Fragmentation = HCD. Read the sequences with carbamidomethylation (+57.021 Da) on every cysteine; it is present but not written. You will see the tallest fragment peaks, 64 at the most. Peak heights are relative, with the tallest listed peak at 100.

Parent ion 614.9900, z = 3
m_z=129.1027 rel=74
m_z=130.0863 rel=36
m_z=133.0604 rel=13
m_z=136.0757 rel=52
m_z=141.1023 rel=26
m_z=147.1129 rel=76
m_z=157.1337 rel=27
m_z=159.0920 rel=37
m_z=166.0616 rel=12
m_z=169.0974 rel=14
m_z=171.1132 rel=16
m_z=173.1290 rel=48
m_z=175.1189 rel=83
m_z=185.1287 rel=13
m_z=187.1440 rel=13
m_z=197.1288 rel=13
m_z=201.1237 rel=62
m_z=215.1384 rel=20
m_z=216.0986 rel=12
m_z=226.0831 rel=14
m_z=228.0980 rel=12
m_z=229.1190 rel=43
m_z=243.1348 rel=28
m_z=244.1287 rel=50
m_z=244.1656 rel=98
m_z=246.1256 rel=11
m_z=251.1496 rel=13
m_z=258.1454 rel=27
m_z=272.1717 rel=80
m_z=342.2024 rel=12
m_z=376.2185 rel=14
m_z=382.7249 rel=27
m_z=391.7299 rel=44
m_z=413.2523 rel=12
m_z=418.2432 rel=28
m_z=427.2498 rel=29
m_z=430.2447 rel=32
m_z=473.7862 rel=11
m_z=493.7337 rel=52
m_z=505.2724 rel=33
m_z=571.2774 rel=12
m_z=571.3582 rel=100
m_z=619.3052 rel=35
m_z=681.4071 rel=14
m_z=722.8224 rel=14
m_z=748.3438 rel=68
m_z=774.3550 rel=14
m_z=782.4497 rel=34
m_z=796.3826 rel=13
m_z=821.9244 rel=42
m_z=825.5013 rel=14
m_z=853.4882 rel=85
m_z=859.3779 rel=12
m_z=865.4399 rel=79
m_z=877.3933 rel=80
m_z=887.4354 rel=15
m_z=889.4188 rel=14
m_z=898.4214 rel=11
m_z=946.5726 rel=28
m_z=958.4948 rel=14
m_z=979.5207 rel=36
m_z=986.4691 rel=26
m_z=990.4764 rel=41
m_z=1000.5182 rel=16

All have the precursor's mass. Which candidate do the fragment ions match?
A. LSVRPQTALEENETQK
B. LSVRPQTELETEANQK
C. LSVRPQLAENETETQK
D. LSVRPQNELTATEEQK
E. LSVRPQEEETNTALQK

(A)
Ion matches (b and y): 14 for A, 7 for B, 6 for C, 5 for D and 5 for E.

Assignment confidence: 0.99
Fragment assignments:
- b8, 853.4882
- y7, 877.3933
- y15++, 865.4399
- y1, 147.1129
- y1-H2O, 129.1027
- y6, 748.3438
- b2, 201.1237
- y4-H2O++, 244.1287
- a2, 173.1290
- b7++, 391.7299
- y14++, 821.9244
- y8, 990.4764
- y1-NH3, 130.0863
- y5, 619.3052
- b7, 782.4497
- b8++, 427.2498
- b8-H2O++, 418.2432
- internal LE, 243.1348
- y2-NH3, 258.1454
- b7-H2O++, 382.7249
- internal AL-CO, 157.1337
- internal LE-CO, 215.1384
- y3, 376.2185
- b6, 681.4071
- internal AL, 185.1287
- y7-H2O, 859.3779